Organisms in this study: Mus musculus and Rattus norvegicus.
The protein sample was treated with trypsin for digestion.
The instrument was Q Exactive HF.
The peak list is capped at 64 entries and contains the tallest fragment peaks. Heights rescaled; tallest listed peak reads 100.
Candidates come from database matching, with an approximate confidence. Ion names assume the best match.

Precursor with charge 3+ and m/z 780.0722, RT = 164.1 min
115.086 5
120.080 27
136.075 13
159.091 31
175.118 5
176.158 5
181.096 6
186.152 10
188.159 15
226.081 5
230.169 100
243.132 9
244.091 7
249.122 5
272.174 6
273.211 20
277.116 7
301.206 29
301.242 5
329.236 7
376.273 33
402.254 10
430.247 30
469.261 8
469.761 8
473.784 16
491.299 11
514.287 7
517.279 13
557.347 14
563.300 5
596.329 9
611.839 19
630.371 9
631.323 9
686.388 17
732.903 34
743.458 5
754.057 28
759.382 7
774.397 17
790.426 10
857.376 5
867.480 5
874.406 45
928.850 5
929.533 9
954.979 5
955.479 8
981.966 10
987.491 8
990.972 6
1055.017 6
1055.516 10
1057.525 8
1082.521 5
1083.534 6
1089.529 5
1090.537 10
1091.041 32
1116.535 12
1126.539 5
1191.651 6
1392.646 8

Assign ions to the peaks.
120.080 immonium F; 159.091 immonium W; 230.169 cleaved tag; 243.132 LE internal; 244.091 QD internal; 249.122 EF-CO internal; 273.211 a1+; 277.116 EF internal; 301.206 b1+; 376.273 y1+; 402.254 a2+; 430.247 b2+; 473.784 y5++; 491.299 y2+; 517.279 b3+; 611.839 y7++; 630.371 y3-NH3+; 631.323 b4+; 732.903 y9++; 743.458 y4-NH3+; 759.382 b5+; 774.397 precursor-NH3+++; 857.376 b6-NH3+; 874.406 b6+; 929.533 y5-NH3+; 954.979 y13++; 955.479 y13++ M+1; 981.966 b14++; 987.491 b7+; 1116.535 b8+; 1392.646 b10+

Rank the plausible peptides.
[+229.1629]-AESNQDLEFEWLRDK[+229.1629]
Probability correct: 0.99

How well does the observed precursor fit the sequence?
The expected m/z is 780.0742, making the error -2.5 ppm.

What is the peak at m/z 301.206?
That peak, m/z 301.206, is b1+: the first residue (A), charge 1+.

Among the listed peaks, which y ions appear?
y1, y2, y5, y7, y9 and y13.

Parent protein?
Cell surface glycoprotein MUC18 (Mcam, Q8R2Y2, Mus musculus), residues 369 to 383 (not unique: other genes encoding it, 1).